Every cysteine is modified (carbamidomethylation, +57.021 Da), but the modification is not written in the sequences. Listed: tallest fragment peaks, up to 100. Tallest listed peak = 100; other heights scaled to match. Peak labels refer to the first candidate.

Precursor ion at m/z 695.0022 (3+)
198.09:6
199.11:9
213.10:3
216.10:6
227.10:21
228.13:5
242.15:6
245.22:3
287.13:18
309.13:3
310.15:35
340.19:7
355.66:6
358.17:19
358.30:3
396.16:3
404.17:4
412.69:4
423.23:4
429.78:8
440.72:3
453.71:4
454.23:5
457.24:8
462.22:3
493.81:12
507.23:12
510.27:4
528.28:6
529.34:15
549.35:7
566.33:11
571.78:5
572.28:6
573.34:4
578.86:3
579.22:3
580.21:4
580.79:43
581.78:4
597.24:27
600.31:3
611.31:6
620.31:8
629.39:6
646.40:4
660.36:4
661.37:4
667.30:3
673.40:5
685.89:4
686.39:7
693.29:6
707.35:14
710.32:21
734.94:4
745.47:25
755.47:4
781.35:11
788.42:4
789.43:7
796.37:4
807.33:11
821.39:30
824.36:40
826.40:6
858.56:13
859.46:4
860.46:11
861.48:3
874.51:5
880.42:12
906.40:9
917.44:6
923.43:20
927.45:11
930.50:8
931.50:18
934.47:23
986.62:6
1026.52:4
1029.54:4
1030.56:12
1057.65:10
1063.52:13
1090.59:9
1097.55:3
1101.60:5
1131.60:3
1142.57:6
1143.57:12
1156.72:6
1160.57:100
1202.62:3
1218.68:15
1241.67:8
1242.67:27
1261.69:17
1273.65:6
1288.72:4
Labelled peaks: 507.23 -> y4 | 620.31 -> y5 | 707.35 -> y6 | 821.39 -> y7 | 934.47 -> y8 | 1063.52 -> y9 | 1160.57 -> y10 | 580.79 -> y10^2+ | 309.13 -> b2 | 396.16 -> b3 | 597.24 -> b5 | 710.32 -> b6 | 355.66 -> b6^2+ | 824.36 -> b7 | 412.69 -> b7^2+ | 923.43 -> b8 | 462.22 -> b8^2+ | 571.78 -> y10-H2O^2+ | 572.28 -> y10-NH3^2+ | 579.22 -> b5-H2O | 580.21 -> b5-NH3 | 693.29 -> b6-NH3 | 807.33 -> b7-NH3 | 404.17 -> b7-NH3^2+ | 906.40 -> b8-NH3 | 453.71 -> b8-NH3^2+ | 796.37 -> a7 | 198.09 -> int(QS-H2O) | 199.11 -> int(PE-CO) | 216.10 -> int(QS) | 227.10 -> int(PE) | 228.13 -> int(NL) | 340.19 -> int(PEL) | 454.23 -> int(PELN)
Top hit: (carb)-HQSSNLNVPELNSINMSR - 99%
Elemental formula: C84H139N29O31S
Cleavages seen: 12 of 17
Source protein: Ran-binding protein 9 (RANBP9, Q96S59)
Species: Homo sapiens

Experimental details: Taxonomy: Homo sapiens. Experimental condition: strain: BT-474; material: cultured breast cancer cells; extract: full proteome, hydrophilic strong anion exchange fractionation; fraction: 4. Protein cleavage by trypsin. The peptide ions were fragmented by HCD.